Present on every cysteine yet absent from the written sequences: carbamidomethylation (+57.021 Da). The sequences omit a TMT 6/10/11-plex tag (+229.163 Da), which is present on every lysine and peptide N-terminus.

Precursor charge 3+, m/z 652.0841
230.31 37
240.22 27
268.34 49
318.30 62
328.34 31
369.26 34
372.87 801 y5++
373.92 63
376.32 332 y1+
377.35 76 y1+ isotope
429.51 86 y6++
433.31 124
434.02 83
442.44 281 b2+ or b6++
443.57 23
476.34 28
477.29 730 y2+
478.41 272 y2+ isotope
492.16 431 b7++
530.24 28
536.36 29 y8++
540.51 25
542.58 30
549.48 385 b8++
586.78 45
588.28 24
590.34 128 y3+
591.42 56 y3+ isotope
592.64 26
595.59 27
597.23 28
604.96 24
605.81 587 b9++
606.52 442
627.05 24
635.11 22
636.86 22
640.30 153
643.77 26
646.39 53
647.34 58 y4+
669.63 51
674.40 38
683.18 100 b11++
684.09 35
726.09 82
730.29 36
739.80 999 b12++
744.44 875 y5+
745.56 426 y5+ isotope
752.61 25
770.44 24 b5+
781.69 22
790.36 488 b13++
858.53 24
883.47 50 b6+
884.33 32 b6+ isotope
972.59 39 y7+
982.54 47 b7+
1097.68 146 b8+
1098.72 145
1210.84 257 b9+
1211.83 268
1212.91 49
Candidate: VLNLTLVDLPGITK
Confidence in the match: 0.99
Other contenders: n/a
Modified residues: only the fixed ones | Theoretical neutral mass: 1953.2280 Da | Precursor error: +1.3 ppm | Bonds covered: 9 of 13 | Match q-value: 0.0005 | Source protein: Dynamin-related protein (PAPYR_10702, A0ABQ8U805) | Protein positions: 132-145 | Measured neutral mass: 1953.230 Da | Peptide ends: one end was not made by the enzyme

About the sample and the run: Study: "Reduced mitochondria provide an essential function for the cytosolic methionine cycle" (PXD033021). Source species: Paratrimastix pyriformis. The sample: material: cells; tmt channels: differential centrifugation subcellular fractions (LOPIT). Digestion was done with trypsin. The peptide ions were fragmented by CID; the mass spectrometer was Orbitrap Fusion. Fragment masses are of low resolution, good to about 0.5 m/z.